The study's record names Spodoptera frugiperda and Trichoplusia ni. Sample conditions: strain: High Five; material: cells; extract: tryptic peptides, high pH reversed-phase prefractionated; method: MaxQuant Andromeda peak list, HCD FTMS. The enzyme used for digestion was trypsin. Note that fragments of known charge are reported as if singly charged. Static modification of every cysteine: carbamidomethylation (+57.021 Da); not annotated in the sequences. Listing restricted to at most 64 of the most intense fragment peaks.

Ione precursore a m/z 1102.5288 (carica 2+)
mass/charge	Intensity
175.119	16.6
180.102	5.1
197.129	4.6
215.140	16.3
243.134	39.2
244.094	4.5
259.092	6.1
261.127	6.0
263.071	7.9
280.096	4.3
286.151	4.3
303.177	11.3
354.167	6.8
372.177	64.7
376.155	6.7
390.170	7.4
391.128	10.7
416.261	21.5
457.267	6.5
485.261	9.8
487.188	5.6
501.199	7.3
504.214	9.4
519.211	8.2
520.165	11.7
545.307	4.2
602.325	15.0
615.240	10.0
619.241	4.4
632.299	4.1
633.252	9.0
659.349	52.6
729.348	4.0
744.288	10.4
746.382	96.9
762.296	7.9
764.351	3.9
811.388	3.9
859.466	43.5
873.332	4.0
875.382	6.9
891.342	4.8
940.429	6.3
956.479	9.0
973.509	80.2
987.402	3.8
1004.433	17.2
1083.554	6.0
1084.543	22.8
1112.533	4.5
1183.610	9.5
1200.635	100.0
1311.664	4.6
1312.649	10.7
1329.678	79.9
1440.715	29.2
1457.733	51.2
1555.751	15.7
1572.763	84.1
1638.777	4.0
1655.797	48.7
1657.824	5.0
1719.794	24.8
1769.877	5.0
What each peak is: y1 = 175.119, y2 = 303.177, y3 = 416.261, y4 = 545.307, y5 = 602.325, y6 = 659.349, y7 = 746.382, y8 = 859.466, y9 = 973.509, y11 = 1200.635, y12 = 1329.678, y13 = 1457.733, y14 = 1572.763, y15 = 1719.794, b2 = 243.134, b3 = 372.177, b4 = 485.261, b5 = 632.299, b7 = 875.382, b8 = 1004.433, y2-NH3 = 286.151, y7-NH3 = 729.348, y9-NH3 = 956.479, y10-H2O = 1083.554, y10-NH3 = 1084.543, y11-NH3 = 1183.610, y12-H2O = 1311.664, y12-NH3 = 1312.649, y13-NH3 = 1440.715, y14-NH3 = 1555.751, y15-CH4SO = 1655.797, b3-H2O = 354.167, b7-CH4SO = 811.388, b8-CH4SO = 940.429, b8-NH3 = 987.402, a2 = 215.140, a4 = 457.267, int. DQ = 244.094, int. EE = 259.092, int. IM[+15.9949] = 261.127, int. M[+15.9949]D = 263.071, int. IM[+15.9949]D = 376.155, int. EIM[+15.9949] = 390.170, int. M[+15.9949]DQ = 391.128, int. IM[+15.9949]DQ = 504.214, int. EEIM[+15.9949] = 519.211
Assignment: IEEIM[+15.9949]DQEVQNLSGGELQR (0.99)
Chemical formula: C90H150N26O36S
Calculated mass: 2203.0427 Da
Mass error: +0.2 ppm
Backbone bonds with an ion: 16 of 18
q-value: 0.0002
Precursor neutral mass: 2203.043 Da
Residues whose order the peaks leave open: I1-E2, V9-Q10